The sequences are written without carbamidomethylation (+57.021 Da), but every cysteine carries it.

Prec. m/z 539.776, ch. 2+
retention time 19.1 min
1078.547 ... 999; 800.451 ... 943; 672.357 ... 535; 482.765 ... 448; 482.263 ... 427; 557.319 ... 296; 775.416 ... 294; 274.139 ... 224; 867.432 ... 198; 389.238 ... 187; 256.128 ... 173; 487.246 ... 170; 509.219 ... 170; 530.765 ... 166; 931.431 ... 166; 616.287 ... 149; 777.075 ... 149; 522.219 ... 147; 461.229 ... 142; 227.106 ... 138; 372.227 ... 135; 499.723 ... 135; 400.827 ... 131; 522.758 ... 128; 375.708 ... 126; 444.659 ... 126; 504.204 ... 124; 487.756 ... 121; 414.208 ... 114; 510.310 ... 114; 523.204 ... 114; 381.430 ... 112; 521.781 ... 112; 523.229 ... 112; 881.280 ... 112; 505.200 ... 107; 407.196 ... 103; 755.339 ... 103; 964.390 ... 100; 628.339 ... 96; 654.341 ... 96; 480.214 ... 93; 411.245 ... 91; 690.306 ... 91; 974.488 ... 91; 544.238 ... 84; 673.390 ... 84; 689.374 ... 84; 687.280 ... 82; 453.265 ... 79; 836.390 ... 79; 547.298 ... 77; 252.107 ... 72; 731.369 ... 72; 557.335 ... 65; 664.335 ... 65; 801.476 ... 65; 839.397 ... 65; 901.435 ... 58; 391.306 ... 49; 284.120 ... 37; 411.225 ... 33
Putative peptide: DYKDPAIEK
ID confidence: 99%
Mods: none | Cleavages seen: 5 of 8 | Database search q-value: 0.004 | Protein: Parvulin-like PPIase (BruAb1_1919, Q57AV6) | Protein positions: 298-306 | Neutral mass: 1077.537 Da | Termini: one end was not made by the enzyme
Peak identities:
1078.547 ... 999 = parent; 800.451 ... 943 = y7; 672.357 ... 535 = y6; 482.765 ... 448 = y8²⁺ isotope; 482.263 ... 427 = y8²⁺; 557.319 ... 296 = ?; 775.416 ... 294 = ?; 274.139 ... 224 = ?; 867.432 ... 198 = ?; 389.238 ... 187 = y3; 256.128 ... 173 = ?; 487.246 ... 170 = ?; 509.219 ... 170 = ?; 530.765 ... 166 = parent-H2O²⁺; 931.431 ... 166 = ?; 616.287 ... 149 = ?; 777.075 ... 149 = ?; 522.219 ... 147 = b4; 461.229 ... 142 = ?; 227.106 ... 138 = ?; 372.227 ... 135 = ?; 499.723 ... 135 = ?; 400.827 ... 131 = ?; 522.758 ... 128 = ?; 375.708 ... 126 = ?; 444.659 ... 126 = ?; 504.204 ... 124 = b4-H2O; 487.756 ... 121 = ?; 414.208 ... 114 = ?; 510.310 ... 114 = ?; 523.204 ... 114 = ?; 381.430 ... 112 = ?; 521.781 ... 112 = ?; 523.229 ... 112 = ?; 881.280 ... 112 = ?; 505.200 ... 107 = b4-NH3; 407.196 ... 103 = b3; 755.339 ... 103 = ?; 964.390 ... 100 = ?; 628.339 ... 96 = ?; 654.341 ... 96 = y6-H2O; 480.214 ... 93 = ?; 411.245 ... 91 = ?; 690.306 ... 91 = b6; 974.488 ... 91 = ?; 544.238 ... 84 = ?; 673.390 ... 84 = ?; 689.374 ... 84 = ?; 687.280 ... 82 = ?; 453.265 ... 79 = ?; 836.390 ... 79 = ?; 547.298 ... 77 = ?; 252.107 ... 72 = ?; 731.369 ... 72 = ?; 557.335 ... 65 = y5; 664.335 ... 65 = ?; 801.476 ... 65 = ?; 839.397 ... 65 = ?; 901.435 ... 58 = ?; 391.306 ... 49 = ?; 284.120 ... 37 = ?; 411.225 ... 33 = PAIE internal

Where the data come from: Sample from Brucella abortus. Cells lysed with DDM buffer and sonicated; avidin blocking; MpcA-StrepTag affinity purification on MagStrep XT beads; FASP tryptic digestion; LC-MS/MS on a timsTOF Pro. Conditions of this sample: material: cell lysate; extract: Strep-tag affinity pull-down of MpcA (MagStrep XT beads). Protease: trypsin. Instrument of acquisition: timsTOF Pro.